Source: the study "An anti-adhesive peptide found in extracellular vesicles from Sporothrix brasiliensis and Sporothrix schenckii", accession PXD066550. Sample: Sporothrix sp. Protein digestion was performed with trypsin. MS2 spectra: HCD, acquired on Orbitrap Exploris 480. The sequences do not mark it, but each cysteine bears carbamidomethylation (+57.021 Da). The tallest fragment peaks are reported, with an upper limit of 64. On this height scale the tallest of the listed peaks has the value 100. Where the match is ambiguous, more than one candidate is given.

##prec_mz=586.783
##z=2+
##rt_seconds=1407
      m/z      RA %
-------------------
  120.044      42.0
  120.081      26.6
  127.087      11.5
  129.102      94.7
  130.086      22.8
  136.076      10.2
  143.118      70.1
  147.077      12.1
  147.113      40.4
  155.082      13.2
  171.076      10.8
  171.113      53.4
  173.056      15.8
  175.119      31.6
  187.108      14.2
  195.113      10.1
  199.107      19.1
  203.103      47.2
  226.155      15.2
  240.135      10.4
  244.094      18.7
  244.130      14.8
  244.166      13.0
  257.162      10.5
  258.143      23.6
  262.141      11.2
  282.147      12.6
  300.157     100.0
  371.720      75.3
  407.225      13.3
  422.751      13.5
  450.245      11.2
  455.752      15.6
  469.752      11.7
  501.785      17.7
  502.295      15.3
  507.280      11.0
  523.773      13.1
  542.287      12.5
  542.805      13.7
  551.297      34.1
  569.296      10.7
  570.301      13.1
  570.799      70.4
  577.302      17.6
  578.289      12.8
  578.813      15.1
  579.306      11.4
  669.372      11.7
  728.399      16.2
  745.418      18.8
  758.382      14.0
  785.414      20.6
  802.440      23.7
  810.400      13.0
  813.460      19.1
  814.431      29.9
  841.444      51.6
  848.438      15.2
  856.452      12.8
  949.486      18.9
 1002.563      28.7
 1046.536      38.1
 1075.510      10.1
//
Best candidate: PTCLMGHTQK (moderate)
Neutral mass: 1171.551 Da
Fragment matches:
m/z 129.102: y1-18
m/z 171.113: a2
m/z 147.113: y1
m/z 814.431: y7
m/z 258.143: y2-17
m/z 130.086: y1-17
m/z 199.107: b2
m/z 570.301: y5
m/z 257.162: y2-18
m/z 1075.510: y9